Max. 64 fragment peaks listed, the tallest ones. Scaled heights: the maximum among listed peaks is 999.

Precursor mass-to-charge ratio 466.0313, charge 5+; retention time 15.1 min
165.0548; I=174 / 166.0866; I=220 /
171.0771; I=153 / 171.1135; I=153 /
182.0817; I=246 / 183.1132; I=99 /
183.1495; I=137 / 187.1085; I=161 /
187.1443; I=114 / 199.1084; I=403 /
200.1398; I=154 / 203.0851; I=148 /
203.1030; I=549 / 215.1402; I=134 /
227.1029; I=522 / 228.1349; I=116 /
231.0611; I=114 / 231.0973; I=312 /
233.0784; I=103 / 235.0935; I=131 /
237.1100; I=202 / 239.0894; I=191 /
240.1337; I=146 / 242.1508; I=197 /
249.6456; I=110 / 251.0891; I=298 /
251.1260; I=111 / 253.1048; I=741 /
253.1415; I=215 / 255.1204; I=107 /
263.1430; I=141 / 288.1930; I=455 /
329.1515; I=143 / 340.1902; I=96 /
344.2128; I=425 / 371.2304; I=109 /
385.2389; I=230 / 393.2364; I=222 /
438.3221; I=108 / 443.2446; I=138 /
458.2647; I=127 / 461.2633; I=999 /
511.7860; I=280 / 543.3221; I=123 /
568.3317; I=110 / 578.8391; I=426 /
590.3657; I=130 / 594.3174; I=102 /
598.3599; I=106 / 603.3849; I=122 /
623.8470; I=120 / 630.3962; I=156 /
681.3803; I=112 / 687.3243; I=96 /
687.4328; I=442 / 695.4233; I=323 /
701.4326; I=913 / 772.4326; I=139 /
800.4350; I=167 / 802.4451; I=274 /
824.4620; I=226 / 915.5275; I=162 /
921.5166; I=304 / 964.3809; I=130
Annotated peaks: 182.08 = y1 | 240.13 = b2-NH3 | 340.19 = int(PEL) | 443.24 = b3 | 461.26 = y7^2 | 511.79 = y8^2 | 568.33 = y9^2 | 623.85 = y10-H2O^2 | 681.38 = y11^2 | 695.42 = y5 | 824.46 = y6 | 921.52 = y7 | 964.38 = b8
Candidates:
1. KQWM(ox)DDGSPELTPETKRKY picked at isotope +1 | good, 90%
Molecular formula: C101H157N27O34S
Cleavages seen: 8 of 18
Neutral mass: 2325.120 Da (M+1 peak)

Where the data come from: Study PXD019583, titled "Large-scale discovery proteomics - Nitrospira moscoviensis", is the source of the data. Sample species: Nitrospira moscoviensis. Sample conditions: strain: M-1; genome: NZ_CP011801.1; material: cells; medium: NOB mineral salts medium with nitrite; setting: membrane bioreactor, steady state; extract: membrane protein fraction (DDM solubilised). Digestion of the proteins employed chymotrypsin. Instrument = Q Exactive.